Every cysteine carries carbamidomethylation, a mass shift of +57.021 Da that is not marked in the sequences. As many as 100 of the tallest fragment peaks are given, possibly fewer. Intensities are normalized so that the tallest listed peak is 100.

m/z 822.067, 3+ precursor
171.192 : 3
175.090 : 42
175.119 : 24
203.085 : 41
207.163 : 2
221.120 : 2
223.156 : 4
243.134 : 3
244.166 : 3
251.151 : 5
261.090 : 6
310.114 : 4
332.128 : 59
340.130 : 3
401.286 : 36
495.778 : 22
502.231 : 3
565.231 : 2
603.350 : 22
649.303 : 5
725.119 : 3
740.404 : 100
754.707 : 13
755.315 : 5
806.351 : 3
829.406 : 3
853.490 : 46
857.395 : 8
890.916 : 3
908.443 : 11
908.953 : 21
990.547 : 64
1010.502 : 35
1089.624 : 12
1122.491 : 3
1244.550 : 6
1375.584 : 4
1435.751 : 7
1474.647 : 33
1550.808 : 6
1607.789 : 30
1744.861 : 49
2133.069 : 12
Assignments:
175.12 → y1
401.29 → y3
603.35 → y5
740.40 → y6
853.49 → y7
990.55 → y8
495.78 → y8++
1089.62 → y9
1435.75 → y12
1607.79 → y14
1744.86 → y15
908.44 → y16++
1010.50 → y18++
2133.07 → y19
754.71 → y20+++
203.09 → b2
332.13 → b3
502.23 → b5
649.30 → b6
857.40 → b8
1244.55 → b12
1375.58 → b13
1474.65 → b14
806.35 → b15++
175.09 → a2
829.41 → a8
223.16 → internal-HI-CO
243.13 → internal-EL
251.15 → internal-HI
261.09 → internal-ME
310.11 → internal-HGD
Peptide call: AMELGFAHGDTNMVHIHSDILR
Certainty: very strong
PTMs: none
Formula: C106H166N32O32S2
Explained intensity: 93%
Bond coverage: 16 of 21
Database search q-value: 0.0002
Measured neutral mass: 2463.179 Da

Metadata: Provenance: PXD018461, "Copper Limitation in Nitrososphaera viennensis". Sample organism: Nitrososphaera viennensis EN76. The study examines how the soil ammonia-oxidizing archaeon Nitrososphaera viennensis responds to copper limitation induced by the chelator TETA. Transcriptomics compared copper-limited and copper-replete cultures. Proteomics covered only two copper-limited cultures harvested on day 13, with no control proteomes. Sample details: strain: EN76; material: cells; treatment: copper limitation (TETA chelator); time: 13 days; extract: TRIzol protein extract. The digestion used trypsin. Instrument used: Q Exactive Plus. Charge deconvolution was applied to those fragments whose charge was readable.